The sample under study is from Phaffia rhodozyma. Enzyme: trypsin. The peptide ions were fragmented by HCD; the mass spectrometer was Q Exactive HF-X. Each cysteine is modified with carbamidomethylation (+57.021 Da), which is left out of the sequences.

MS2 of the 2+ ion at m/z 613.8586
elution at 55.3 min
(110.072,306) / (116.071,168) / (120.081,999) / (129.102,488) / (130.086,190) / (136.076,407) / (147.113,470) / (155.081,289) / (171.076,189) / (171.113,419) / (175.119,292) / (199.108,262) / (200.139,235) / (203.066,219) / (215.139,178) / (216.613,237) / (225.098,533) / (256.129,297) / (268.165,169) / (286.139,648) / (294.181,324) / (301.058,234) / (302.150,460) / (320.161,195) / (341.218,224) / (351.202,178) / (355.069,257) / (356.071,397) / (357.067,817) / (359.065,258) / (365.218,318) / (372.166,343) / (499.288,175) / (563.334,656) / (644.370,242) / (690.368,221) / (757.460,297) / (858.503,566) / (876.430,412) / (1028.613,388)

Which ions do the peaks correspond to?
147.113  y1 +K
644.370  y5
757.460  y6 +L
858.503  y7 +T
1028.613  y9 +GL
563.334  y10++ +P
199.108  b2 +TP
256.129  b3 +G
129.102  y1-H2O
130.086  y1-NH3
499.288  y4-NH3
351.202  b4-H2O
171.113  a2
268.165  int. PGL

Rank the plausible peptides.
TPGLTLQQQIK
Estimated probability: 0.99

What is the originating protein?
RecQ-mediated genome instability protein 1 (A0A0F7STU2), residues 40 to 50.

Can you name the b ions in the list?
b2 and b3.

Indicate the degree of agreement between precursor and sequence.
The computed m/z is 613.8588; the error is therefore -0.3 ppm.

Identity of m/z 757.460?
mz=757.460; ion=y6; description=the last 6 residues (LQQQIK), charge 1+